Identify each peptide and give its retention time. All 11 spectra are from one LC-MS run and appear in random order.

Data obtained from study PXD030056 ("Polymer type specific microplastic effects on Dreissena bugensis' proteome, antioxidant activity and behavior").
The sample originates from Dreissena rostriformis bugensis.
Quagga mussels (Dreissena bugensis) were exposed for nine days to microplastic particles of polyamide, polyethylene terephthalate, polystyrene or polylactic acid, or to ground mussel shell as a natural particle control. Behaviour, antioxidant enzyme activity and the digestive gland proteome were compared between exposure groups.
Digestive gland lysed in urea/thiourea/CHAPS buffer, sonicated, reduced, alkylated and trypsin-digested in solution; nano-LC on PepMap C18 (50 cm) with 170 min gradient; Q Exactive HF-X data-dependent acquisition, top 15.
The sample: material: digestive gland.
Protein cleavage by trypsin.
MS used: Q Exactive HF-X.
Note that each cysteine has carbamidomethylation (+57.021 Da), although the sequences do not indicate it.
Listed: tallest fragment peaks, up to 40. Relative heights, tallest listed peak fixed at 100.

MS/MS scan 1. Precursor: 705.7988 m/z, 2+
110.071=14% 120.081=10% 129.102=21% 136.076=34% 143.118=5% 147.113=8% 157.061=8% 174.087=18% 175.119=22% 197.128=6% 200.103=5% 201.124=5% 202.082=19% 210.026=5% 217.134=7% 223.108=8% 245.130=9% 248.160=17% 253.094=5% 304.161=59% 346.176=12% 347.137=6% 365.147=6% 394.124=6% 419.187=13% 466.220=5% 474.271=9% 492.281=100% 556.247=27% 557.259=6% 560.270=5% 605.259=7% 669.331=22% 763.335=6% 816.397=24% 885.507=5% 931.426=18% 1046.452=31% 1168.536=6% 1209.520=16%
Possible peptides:
1) NSYDDFLHDER | 0.99
Peak labels: 110.071: Imm-H | 120.081: Imm-F | 136.076: Imm-Y | 174.087: a_2 | 175.119: y_1 | 202.082: b_2 | 253.094: internal HD | 304.161: y_2 | 347.137: b_3-H2O | 365.147: b_3 | 394.124: internal YDD | 419.187: y_3 | 466.220: y_7²⁺ | 556.247: y_4 | 605.259: y_9²⁺ | 669.331: y_5 | 816.397: y_6 | 931.426: y_7 | 1046.452: y_8 | 1209.520: y_9
RT (min): 73.9

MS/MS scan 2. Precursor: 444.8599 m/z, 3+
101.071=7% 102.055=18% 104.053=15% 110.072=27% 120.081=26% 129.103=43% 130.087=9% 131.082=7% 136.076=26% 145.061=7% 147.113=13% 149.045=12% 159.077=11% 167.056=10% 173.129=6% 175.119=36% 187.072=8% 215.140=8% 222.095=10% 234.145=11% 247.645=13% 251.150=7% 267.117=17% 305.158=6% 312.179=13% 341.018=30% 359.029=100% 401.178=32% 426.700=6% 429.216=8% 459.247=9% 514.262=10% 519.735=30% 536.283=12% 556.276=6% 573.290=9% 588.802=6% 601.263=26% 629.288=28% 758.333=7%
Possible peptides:
1) MYGEQDDYRR | 0.99
Peak labels: 101.071: Imm-Q | 102.055: Imm-E | 104.053: Imm-M | 136.076: Imm-Y | 175.119: y_1 | 247.645: y_3²⁺ | 267.117: a_2 | 305.158: y_4²⁺ | 401.178: y_9³⁺ | 426.700: y_6²⁺ | 519.735: y_8²⁺ | 601.263: y_9²⁺
RT (min): 38.3

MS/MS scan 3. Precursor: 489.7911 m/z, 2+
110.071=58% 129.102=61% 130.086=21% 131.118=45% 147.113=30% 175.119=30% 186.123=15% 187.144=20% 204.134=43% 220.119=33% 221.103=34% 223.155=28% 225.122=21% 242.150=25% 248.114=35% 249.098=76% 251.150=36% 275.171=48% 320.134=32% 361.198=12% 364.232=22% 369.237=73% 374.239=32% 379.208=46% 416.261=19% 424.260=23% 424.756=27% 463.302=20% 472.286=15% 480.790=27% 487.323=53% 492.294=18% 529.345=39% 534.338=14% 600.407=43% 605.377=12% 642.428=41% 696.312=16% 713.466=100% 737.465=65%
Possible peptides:
1) QHAILLQR | 0.90
Peak labels: 110.071: Imm-H | 175.119: y_1 | 248.114: b_2-H2O | 249.098: b_2-NH3 | 320.134: b_3-NH3 | 416.261: y_3 | 480.790: parent-H2O²⁺ | 529.345: y_4 | 642.428: y_5 | 713.466: y_6
Probable second peptide in the scan: LQHIIVAGK, charge 2, m/z 489.81; its peaks: 147.113: y_1 | 204.134: y_2 | 242.150: b_2 | 275.171: y_3 | 374.239: y_4 | 379.208: b_3 | 487.323: y_5 | 492.294: b_4 | 600.407: y_6 | 605.377: b_5 | 737.465: y_7
RT (min): 40.9

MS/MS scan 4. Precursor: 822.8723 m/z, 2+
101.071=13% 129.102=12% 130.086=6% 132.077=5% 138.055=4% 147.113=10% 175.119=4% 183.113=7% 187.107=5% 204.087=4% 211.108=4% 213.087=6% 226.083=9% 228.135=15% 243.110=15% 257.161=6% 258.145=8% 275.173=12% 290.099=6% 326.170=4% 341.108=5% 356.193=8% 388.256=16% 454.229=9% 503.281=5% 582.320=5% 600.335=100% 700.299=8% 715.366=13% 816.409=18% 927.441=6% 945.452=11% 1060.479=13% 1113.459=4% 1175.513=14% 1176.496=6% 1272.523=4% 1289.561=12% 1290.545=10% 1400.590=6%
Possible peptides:
1) INQNDDETDPDLQK | 0.99
Peak labels: 101.071: Imm-Q | 129.102: y_1-H2O | 130.086: y_1-NH3 | 147.113: y_1 | 211.108: b_2-NH3 | 213.087: internal DP | 228.135: b_2 | 243.110: internal NQ | 257.161: y_2-H2O | 258.145: y_2-NH3 | 275.173: y_2 | 326.170: internal PDL | 356.193: b_3 | 388.256: y_3 | 454.229: internal PDLQ | 503.281: y_4 | 582.320: y_5-H2O | 600.335: y_5 | 700.299: b_6 | 715.366: y_6 | 816.409: y_7 | 927.441: y_8-H2O | 945.452: y_8 | 1060.479: y_9 | 1175.513: y_10 | 1272.523: y_11-NH3 | 1289.561: y_11 | 1400.590: y_12-NH3
RT (min): 46.9

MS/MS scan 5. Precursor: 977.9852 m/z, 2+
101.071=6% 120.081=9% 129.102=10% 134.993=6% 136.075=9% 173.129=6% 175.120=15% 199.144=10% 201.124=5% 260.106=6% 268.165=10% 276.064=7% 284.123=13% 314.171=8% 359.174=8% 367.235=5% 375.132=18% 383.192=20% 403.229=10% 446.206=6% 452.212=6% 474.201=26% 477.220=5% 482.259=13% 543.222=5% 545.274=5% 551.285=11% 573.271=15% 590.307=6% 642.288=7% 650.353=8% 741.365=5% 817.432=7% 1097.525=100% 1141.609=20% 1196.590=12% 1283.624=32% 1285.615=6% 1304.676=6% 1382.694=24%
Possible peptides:
1) VVDCVVSVPSFFTDVER | 0.99
Peak labels: 120.081: Imm-F | 175.120: y_1 | 199.144: b_2 | 260.106: internal CV | 276.064: internal DC | 314.171: b_3 | 359.174: internal CVV | 375.132: internal VDC | 403.229: y_3 | 446.206: a_4 | 474.201: b_4 | 545.274: a_5 | 573.271: b_5 | 741.365: b_7-H2O | 1097.525: y_9 | 1196.590: y_10 | 1283.624: y_11 | 1382.694: y_12
RT (min): 141.2

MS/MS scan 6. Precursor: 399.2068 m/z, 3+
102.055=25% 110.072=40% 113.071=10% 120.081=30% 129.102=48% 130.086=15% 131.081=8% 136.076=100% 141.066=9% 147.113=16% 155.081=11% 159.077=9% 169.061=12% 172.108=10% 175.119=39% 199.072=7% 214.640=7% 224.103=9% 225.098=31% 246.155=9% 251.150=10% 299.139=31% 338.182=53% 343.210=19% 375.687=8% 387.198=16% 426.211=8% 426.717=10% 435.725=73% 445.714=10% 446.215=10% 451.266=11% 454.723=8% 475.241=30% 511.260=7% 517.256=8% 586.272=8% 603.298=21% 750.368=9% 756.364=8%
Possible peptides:
1) SHILESEGPAR | 0.99
Peak labels: 102.055: Imm-E | 110.072: Imm-H | 172.108: y_3²⁺ | 175.119: y_1 | 225.098: b_2 | 246.155: y_2 | 338.182: b_3 | 343.210: y_3 | 451.266: b_4
RT (min): 35.8

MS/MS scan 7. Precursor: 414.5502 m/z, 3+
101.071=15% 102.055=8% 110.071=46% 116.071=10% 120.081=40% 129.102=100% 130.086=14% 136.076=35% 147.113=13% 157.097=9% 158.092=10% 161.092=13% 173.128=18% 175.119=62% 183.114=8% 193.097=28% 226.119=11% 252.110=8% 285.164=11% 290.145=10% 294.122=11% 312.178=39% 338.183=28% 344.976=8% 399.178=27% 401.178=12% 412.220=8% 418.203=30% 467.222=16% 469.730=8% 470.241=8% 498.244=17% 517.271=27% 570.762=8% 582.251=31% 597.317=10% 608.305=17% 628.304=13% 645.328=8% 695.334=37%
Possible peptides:
1) FNHVVQVQDR | 0.99
Peak labels: 101.071: Imm-Q | 110.071: Imm-H | 120.081: Imm-F | 158.092: y_1-NH3 | 175.119: y_1 | 290.145: y_2 | 399.178: b_3 | 401.178: y_3-NH3 | 418.203: y_3 | 498.244: b_4 | 517.271: y_4 | 597.317: b_5 | 628.304: y_5-NH3 | 645.328: y_5
RT (min): 40.3

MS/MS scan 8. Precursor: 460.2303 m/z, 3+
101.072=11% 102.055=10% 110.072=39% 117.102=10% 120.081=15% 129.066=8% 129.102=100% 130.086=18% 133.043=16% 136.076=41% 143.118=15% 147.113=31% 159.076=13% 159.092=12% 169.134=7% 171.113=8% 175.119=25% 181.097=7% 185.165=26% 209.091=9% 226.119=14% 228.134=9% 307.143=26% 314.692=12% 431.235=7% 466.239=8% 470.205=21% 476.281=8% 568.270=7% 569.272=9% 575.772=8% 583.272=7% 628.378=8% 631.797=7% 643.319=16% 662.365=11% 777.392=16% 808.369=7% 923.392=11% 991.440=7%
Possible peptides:
1) VQQM[Oxidation]VDWNSKK | 0.99
Peak labels: 101.072: Imm-Q | 129.102: y_1-H2O | 130.086: y_1-NH3 | 147.113: y_1 | 159.092: Imm-W | 228.134: b_2 | 476.281: y_4 | 631.797: y_10-NH3²⁺ | 662.365: y_5 | 777.392: y_6
RT (min): 36.3

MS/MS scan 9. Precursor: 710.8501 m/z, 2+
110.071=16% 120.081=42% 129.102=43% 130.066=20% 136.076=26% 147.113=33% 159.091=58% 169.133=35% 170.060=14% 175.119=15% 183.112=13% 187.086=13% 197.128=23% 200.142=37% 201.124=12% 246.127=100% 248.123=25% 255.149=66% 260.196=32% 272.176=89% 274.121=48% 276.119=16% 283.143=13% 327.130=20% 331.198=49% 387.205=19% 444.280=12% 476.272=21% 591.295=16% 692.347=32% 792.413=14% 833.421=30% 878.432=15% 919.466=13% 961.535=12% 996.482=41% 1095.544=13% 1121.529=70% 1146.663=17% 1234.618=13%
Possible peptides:
1) WLSDNLTDTDLK | 0.99
Peak labels: 129.102: y_1-H2O | 147.113: y_1 | 159.091: Imm-W | 260.196: y_2 | 272.176: a_2 | 387.205: b_3 | 476.272: y_4 | 591.295: y_5 | 692.347: y_6 | 919.466: y_8 | 1121.529: y_10 | 1234.618: y_11
RT (min): 98.5

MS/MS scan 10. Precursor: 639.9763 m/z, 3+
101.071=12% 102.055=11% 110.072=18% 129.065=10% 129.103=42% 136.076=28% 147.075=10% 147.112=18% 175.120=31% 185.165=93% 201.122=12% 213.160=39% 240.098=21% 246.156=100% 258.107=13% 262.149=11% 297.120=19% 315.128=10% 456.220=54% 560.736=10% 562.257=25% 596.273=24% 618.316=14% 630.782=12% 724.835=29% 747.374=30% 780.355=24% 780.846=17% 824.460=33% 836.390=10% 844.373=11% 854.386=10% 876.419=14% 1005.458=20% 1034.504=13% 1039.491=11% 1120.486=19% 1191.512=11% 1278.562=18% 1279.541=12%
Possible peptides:
1) LVEQGLSADEEGKSNDAR | 0.99
Peak labels: 101.071: Imm-Q | 102.055: Imm-E | 175.120: y_1 | 185.165: a_2 | 201.122: internal LS | 213.160: b_2 | 240.098: internal EQ-H2O | 246.156: y_2 | 258.107: internal EQ | 297.120: internal EQG-H2O | 315.128: internal EQG | 562.257: y_5 | 596.273: y_11²⁺ | 630.782: y_12-H2O²⁺ | 724.835: y_14²⁺ | 747.374: y_7 | 780.355: y_15-NH3²⁺ | 844.373: y_16-H2O²⁺ | 876.419: y_8 | 1005.458: y_9 | 1120.486: y_10 | 1191.512: y_11 | 1278.562: y_12
RT (min): 46.8

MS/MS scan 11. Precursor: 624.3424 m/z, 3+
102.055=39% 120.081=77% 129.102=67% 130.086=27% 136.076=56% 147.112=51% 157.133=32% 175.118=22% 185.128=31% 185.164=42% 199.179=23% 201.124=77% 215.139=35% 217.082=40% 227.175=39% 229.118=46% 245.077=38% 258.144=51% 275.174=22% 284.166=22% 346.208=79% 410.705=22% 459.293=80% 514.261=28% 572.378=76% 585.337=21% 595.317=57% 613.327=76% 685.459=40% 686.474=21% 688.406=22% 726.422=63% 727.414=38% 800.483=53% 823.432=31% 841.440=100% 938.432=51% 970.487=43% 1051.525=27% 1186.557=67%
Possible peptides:
1) EIRDVIDETDLLLAQK | 0.99
Peak labels: 102.055: a_1 | 129.102: y_1-H2O | 130.086: y_1-NH3 | 147.112: y_1 | 157.133: internal LA-CO | 185.128: internal LA | 199.179: internal LL-CO | 201.124: internal ID-CO | 215.139: a_2 | 217.082: internal TD | 227.175: internal LL | 229.118: internal ID | 245.077: internal DE | 258.144: y_2-NH3 | 275.174: y_2 | 346.208: y_3 | 459.293: y_4 | 514.261: b_4 | 572.378: y_5 | 585.337: a_5 | 595.317: b_5-H2O | 613.327: b_5 | 685.459: y_6 | 726.422: b_6 | 800.483: y_7 | 823.432: b_7-H2O | 841.440: b_7 | 970.487: b_8 | 1186.557: b_10
RT (min): 125.8